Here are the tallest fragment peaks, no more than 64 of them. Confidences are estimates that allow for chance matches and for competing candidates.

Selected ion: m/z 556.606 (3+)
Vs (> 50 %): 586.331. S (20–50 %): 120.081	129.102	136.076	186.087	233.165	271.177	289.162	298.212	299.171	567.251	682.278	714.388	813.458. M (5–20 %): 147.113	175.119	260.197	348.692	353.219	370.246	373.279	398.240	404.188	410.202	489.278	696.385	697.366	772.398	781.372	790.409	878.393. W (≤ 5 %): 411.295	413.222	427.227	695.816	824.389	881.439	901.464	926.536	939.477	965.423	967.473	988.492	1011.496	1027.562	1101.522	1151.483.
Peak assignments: 120.081 = imm. F, 136.076 = imm. Y, 175.119 = y1, 233.165 = a2, 289.162 = y3, 404.188 = y4, 567.251 = y5, 682.278 = y6, 695.816 = y13-NH3(2+), 772.398 = b7-H2O, 790.409 = b7, 878.393 = y8, 965.423 = y9
ID: IFQKGESPVDYDGGR
Probability correct: 99%
Mods: none | Elemental formula: C73H110N20O25 | Calculated mass: 1666.7951 Da | Bond coverage: 7 of 14 | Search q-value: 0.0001 | Source protein: Protein disulfide-isomerase A6 (Pdia6, Q922R8) | Location: 242-256 | Protein's organism: Mus musculus | Order not fixed by the main ion series: I1-E6, P8-V9

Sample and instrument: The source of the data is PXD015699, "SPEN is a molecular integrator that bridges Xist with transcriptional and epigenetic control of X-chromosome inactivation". The sample derives from Mus musculus. Recorded for this sample: material: nuclear extract; extract: GFP-trap immunoprecipitate. For digestion, trypsin was used. The measurements used Q Exactive HF-X as the mass spectrometer and HCD for fragmentation.